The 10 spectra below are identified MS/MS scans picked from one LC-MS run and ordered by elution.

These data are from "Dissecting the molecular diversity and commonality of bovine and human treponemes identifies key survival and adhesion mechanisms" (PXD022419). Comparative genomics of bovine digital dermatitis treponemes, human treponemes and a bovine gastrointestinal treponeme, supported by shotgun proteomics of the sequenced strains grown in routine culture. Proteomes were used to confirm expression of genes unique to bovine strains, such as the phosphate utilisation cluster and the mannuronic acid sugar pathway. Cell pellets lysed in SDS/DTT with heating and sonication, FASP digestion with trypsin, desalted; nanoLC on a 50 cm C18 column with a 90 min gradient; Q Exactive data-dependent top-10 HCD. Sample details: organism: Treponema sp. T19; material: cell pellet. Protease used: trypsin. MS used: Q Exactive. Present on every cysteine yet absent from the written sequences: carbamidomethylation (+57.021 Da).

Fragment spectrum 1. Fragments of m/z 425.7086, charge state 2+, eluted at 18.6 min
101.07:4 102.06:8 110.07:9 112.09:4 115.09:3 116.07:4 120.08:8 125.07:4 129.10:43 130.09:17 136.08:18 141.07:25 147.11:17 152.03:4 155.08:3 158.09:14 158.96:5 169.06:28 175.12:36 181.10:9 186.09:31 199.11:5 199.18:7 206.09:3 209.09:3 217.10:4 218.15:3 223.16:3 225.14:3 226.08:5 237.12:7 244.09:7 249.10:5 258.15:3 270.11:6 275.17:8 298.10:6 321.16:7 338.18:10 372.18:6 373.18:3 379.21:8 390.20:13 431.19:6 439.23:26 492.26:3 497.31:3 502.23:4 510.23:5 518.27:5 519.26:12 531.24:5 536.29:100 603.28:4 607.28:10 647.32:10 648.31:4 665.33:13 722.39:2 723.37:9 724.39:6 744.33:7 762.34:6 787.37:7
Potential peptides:
  ANEPTYR	almost certain, 98%
Precursor error: +5.4 ppm; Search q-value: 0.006; Observed mass: 849.403 Da
Annotated peaks:
175.12  y1
338.18  y2
439.23  y3
536.29  y4
665.33  y5
186.09  b2
321.16  y2-NH3
518.27  y4-H2O
519.26  y4-NH3
647.32  y5-H2O
762.34  y6-NH3
169.06  b2-NH3
298.10  b3-NH3
158.09  a2
181.10  internal-PT-H2O
199.11  internal-PT
226.08  internal-NE-H2O
244.09  internal-NE
102.06  Imm-E
112.09  Imm-R-NH3
136.08  Imm-Y

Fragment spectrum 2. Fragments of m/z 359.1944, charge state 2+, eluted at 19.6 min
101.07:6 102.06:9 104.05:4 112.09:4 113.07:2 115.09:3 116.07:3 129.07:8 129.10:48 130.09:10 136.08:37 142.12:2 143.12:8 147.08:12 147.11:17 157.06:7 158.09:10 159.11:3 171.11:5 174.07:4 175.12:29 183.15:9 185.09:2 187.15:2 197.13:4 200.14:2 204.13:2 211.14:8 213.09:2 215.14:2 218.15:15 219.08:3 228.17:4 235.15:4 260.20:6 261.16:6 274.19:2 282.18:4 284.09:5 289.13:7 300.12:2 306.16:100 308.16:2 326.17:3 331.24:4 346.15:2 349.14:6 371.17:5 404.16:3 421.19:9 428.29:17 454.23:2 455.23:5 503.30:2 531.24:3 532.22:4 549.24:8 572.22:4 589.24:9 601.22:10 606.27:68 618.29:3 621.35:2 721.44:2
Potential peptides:
  SSDPLAK	highly likely, 90%
Precursor error: +5.3 ppm; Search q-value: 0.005; Observed mass: 716.374 Da
Annotated peaks:
147.11  y1
218.15  y2
331.24  y3
428.29  y4
129.10  y1-H2O
130.09  y1-NH3
200.14  y2-H2O
157.06  b2-H2O
147.08  a2

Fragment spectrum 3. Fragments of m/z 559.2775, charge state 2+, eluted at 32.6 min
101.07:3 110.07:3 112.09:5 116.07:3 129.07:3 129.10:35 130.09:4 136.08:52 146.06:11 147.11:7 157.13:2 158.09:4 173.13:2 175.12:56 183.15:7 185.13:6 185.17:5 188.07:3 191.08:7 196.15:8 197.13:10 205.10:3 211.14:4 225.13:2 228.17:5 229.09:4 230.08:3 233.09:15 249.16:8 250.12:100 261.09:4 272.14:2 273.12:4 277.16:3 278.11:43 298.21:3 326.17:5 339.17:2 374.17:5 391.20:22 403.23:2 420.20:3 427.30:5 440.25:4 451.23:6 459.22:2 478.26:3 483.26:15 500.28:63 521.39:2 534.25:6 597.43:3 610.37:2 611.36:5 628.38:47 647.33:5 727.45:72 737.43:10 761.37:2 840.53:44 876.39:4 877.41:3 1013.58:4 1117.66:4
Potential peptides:
  QLDNINMNR	highly likely, 90%
Precursor error: +5.2 ppm; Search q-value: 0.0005; Observed mass: 1116.540 Da
Annotated peaks:
175.12  y1
420.20  y3
534.25  y4
647.33  y5
761.37  y6
876.39  y7
158.09  y1-NH3
272.14  y2-NH3
225.13  b2-NH3
339.17  b3-H2O
101.07  a1
112.09  Imm-R-NH3
Another precursor seems to contribute: NYIVKPLDR [z=2] - b2 278.11, b3 391.20, y3 403.23, y4 500.28, y5 628.38, y6 727.45, y7 840.53

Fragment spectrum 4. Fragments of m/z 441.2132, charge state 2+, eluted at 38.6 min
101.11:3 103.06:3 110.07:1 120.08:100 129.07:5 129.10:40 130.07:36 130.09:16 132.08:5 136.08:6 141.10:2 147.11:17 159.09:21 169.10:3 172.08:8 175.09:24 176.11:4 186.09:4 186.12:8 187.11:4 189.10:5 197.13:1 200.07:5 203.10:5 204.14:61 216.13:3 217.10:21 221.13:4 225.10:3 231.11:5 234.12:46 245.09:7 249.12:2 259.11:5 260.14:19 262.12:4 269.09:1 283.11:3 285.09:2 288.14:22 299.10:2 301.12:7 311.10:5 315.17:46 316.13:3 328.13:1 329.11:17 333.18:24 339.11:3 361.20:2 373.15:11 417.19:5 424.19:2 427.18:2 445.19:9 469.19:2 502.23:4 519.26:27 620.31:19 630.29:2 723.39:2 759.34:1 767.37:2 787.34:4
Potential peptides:
  NFTWEGK	almost certain, 99%
Precursor error: +4.5 ppm; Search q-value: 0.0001; Observed mass: 880.412 Da
Annotated peaks:
147.11  y1
204.14  y2
333.18  y3
519.26  y4
620.31  y5
767.37  y6
262.12  b2
129.10  y1-H2O
130.09  y1-NH3
186.12  y2-H2O
187.11  y2-NH3
315.17  y3-H2O
502.23  y4-NH3
245.09  b2-NH3
234.12  a2
221.13  internal-FT-CO
231.11  internal-FT-H2O
249.12  internal-FT
260.14  internal-TW-CO
288.14  internal-TW
316.13  internal-WE
373.15  internal-WEG
101.11  Imm-K
120.08  Imm-F
159.09  Imm-W

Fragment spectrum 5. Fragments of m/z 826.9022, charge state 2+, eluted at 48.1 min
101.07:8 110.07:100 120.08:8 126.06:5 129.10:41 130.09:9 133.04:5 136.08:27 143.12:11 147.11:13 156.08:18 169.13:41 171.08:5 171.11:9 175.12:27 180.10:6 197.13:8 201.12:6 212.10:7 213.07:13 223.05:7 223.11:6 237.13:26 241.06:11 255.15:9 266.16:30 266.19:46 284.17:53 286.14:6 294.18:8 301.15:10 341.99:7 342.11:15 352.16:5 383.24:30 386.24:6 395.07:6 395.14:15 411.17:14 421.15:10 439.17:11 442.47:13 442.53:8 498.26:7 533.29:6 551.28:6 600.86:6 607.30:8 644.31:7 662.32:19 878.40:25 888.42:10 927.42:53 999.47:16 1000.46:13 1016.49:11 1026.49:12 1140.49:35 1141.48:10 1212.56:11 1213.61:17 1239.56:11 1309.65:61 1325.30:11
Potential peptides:
  KGDIVFDTDEFPNR	highly likely, 90%
Precursor error: +3.4 ppm; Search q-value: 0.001; Observed mass: 1651.790 Da
Annotated peaks:
175.12  y1
533.29  y4
662.32  y5
878.40  y7
1140.49  y9
1239.56  y10
301.15  b3
644.31  y5-H2O
120.08  Imm-F

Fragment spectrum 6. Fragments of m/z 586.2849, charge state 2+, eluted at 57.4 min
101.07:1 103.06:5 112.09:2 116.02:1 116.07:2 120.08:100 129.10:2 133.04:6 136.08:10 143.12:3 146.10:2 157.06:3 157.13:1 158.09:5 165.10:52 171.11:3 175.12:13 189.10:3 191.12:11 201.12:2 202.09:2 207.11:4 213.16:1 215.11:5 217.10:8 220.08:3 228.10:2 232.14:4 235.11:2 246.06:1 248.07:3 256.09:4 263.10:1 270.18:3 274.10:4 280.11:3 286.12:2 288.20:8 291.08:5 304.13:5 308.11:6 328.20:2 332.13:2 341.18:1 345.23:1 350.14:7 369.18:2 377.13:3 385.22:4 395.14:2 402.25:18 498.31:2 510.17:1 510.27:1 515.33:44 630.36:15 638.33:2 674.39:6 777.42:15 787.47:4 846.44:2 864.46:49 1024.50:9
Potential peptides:
  FCSFDIGLGR	almost certain, 99%
Precursor error: +5.2 ppm; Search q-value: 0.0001; Observed mass: 1170.555 Da
Annotated peaks:
175.12  y1
232.14  y2
345.23  y3
402.25  y4
515.33  y5
630.36  y6
777.42  y7
864.46  y8
1024.50  y9
308.11  b2
395.14  b3
158.09  y1-NH3
215.11  y2-NH3
328.20  y3-NH3
385.22  y4-NH3
498.31  y5-NH3
846.44  y8-H2O
377.13  b3-H2O
280.11  a2
143.12  internal-IG-CO
171.11  internal-IG
207.11  internal-SF-CO
217.10  internal-SF-H2O
220.08  internal-CS-CO
235.11  internal-SF
248.07  internal-CS
263.10  internal-FD
332.13  internal-SFD-H2O
350.14  internal-SFD
510.17  internal-CSFD
112.09  Imm-R-NH3
120.08  Imm-F
133.04  Imm-C(cam)

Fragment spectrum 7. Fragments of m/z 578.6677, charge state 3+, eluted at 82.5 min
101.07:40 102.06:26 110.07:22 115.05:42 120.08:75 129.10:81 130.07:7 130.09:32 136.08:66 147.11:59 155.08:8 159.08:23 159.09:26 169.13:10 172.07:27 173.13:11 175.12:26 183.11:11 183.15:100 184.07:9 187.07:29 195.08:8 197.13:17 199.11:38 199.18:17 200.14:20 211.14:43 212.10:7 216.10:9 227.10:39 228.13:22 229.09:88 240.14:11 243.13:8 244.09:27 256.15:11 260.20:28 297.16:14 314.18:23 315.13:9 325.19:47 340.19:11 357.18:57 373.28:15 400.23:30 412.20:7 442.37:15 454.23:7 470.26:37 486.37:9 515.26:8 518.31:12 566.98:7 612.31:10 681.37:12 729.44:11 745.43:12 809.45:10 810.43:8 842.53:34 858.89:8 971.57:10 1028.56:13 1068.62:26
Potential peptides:
  GGNLPLNPEINELLIK	almost certain, 99%
Precursor error: +5.1 ppm; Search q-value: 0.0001; Observed mass: 1732.981 Da
Annotated peaks:
147.11  y1
260.20  y2
373.28  y3
486.37  y4
729.44  y6
842.53  y7
971.57  y8
1068.62  y9
115.05  b2
229.09  b3
129.10  y1-H2O
130.09  y1-NH3
325.19  internal-NLP
340.19  internal-PEI
357.18  internal-EIN
454.23  internal-LNPE
470.26  internal-INEL
102.06  Imm-E

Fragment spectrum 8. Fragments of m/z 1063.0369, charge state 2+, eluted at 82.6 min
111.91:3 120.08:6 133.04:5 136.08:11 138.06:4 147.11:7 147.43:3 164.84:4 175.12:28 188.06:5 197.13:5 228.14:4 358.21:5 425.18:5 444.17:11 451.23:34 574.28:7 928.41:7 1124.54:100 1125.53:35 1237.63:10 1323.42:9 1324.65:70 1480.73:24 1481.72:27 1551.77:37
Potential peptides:
  TSTGNIAGVSIPVFSGADFER	highly likely, 90%
Precursor error: +4.9 ppm; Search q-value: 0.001; Observed mass: 2124.059 Da
Annotated peaks:
175.12  y1
451.23  y3
928.41  y8
1124.54  y10
1237.63  y11
1324.65  y12
1480.73  y14
1551.77  y15
574.28  b6
444.17  b5-NH3
197.13  internal-PV
228.14  internal-NI
120.08  Imm-F

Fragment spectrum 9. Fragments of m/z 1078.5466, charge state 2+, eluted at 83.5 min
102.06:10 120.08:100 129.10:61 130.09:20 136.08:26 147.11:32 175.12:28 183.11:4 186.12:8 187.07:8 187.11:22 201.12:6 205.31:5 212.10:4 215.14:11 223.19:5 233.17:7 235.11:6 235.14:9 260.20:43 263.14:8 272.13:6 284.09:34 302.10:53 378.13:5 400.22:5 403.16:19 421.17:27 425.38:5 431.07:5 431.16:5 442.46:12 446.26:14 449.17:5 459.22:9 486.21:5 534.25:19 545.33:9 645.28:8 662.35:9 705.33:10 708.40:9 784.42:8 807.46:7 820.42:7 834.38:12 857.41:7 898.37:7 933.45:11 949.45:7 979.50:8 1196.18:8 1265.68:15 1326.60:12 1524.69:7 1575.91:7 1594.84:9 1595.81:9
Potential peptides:
  EGDFITLDGTKGDVYVGELK	almost certain, 99%
Precursor error: +4.7 ppm; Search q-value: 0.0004; Observed mass: 2155.079 Da
Annotated peaks:
147.11  y1
260.20  y2
446.26  y4
545.33  y5
708.40  y6
807.46  y7
979.50  y9
1265.68  y12
1594.84  y15
187.07  b2
302.10  b3
449.17  b4
129.10  y1-H2O
130.09  y1-NH3
284.09  b3-H2O
431.16  b4-H2O
645.28  b6-H2O
102.06  a1
421.17  a4
186.12  internal-KG
215.14  internal-IT
235.14  internal-VY-CO
263.14  internal-VY
272.13  internal-GDV
400.22  internal-KGDV
120.08  Imm-F
136.08  Imm-Y

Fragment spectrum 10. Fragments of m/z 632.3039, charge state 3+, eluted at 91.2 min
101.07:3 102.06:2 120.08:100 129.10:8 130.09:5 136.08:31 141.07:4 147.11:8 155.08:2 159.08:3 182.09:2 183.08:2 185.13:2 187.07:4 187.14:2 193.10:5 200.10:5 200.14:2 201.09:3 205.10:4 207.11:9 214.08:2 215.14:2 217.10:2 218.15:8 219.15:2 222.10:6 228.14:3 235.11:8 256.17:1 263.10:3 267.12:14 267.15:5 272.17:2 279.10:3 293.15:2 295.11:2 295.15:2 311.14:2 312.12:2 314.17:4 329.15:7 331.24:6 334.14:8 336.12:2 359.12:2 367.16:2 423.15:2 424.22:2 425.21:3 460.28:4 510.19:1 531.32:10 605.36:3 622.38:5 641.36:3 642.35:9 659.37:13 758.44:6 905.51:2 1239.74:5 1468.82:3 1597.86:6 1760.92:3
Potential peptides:
  ADFFSSGYDFVQAELAK	almost certain, 99%
Precursor error: +6.0 ppm; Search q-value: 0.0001; Observed mass: 1893.890 Da
Annotated peaks:
147.11  y1
218.15  y2
331.24  y3
460.28  y4
531.32  y5
659.37  y6
758.44  y7
905.51  y8
187.07  b2
334.14  b3
129.10  y1-H2O
130.09  y1-NH3
200.14  y2-H2O
641.36  y6-H2O
642.35  y6-NH3
159.08  a2
183.08  internal-AE-H2O
185.13  internal-LA
200.10  internal-QA
201.09  internal-AE
207.11  internal-FS-CO
217.10  internal-FS-H2O
228.14  internal-VQ
235.11  internal-FS
263.10  internal-DF
267.15  internal-FF-CO
279.10  internal-YD
295.15  internal-FF
311.14  internal-QAE-H2O
314.17  internal-AEL
329.15  internal-QAE
336.12  internal-GYD
423.15  internal-SGYD
101.07  Imm-Q
102.06  Imm-E
120.08  Imm-F
136.08  Imm-Y